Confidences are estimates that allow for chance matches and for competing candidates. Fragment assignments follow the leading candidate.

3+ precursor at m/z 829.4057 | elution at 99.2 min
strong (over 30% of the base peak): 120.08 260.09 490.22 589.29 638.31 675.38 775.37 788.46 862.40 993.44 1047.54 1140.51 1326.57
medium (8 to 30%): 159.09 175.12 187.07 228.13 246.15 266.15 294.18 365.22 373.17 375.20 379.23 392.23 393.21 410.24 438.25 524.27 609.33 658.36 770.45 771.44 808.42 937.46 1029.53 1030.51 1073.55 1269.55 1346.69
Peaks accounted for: 175.12 y1 +R; 246.15 y2 +A; 375.20 y3 +E; 490.22 y4 +D; 589.29 y5 +V; 775.37 y6 +W; 862.40 y7 +S; 993.44 y8 +M; 1140.51 y9 +F; 1269.55 y10 +E; 1326.57 y11 +G; 410.24 b4; 675.38 b7 +PPA; 788.46 b8 +I; 1047.54 b11 +SGD; 1346.69 b14 +LGE; 392.23 b4-18; 393.21 b4-17; 658.36 b7-17; 770.45 b8-18; 1029.53 b11-18; 1030.51 b11-17; 187.07 int. GE; 260.09 int. SGD; 266.15 int. APP; 373.17 int. ISGD; 379.23 int. PLAP; 120.08 immonium F; 159.09 immonium W
First choice: QPLAPPAISGDLGEFMSWVDEAR
Match confidence: 99%
Runners-up: none close
Modified residues: none
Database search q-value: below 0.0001
Observed mass: 2485.195 Da

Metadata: Sample origin: Marchantia polymorpha. Sample conditions: run type: fraction series; material: thallus with rhizoids; pooled conditions: Tak-1, Tak-2, Mpfer-1, Mpmri-1; extract: strong cation exchange fractionation; fraction: SCX fraction 8. Digested with trypsin. Run on Q Exactive Plus, fragmented with HCD.